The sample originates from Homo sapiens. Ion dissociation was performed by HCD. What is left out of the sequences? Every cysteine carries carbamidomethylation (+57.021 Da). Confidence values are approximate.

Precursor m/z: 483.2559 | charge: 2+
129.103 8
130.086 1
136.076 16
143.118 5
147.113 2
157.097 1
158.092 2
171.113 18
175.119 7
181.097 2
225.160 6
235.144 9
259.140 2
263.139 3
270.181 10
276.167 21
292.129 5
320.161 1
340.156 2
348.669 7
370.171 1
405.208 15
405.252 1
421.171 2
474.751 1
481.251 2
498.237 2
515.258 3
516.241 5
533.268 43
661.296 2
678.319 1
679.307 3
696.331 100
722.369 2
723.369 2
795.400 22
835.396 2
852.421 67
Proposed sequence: LGVYQETR
Chance of being right: 99%
Alternatives: none found
Monoisotopic mass: 964.4978 Da | Precursor error: -0.6 ppm | Intensity explained: 94% | Cleavages seen: 7 of 7 | From protein: CD2 antigen cytoplasmic tail-binding protein 2 (CD2BP2, O95400) | Location: 215-222 | Stretches of unproven order: none
Labelled peaks:
y5	696.33
y7	852.42
y4	533.27
y6	795.40
y2	276.17
b2	171.11
immonium Y	136.08
y3	405.21
b3	270.18
VY-CO internal	235.14
GV-CO internal	129.10
y5 2+	348.67
y1	175.12
y4-NH3	516.24
a2	143.12
YQ internal	292.13
y5-NH3	679.31
VY internal	263.14
y4-H2O	515.26
y7-NH3	835.40
y5-NH3 2+	340.16
y2-NH3	259.14
y1-NH3	158.09
YQE internal	421.17
y5-H2O	678.32
GV internal	157.10
GVY internal	320.16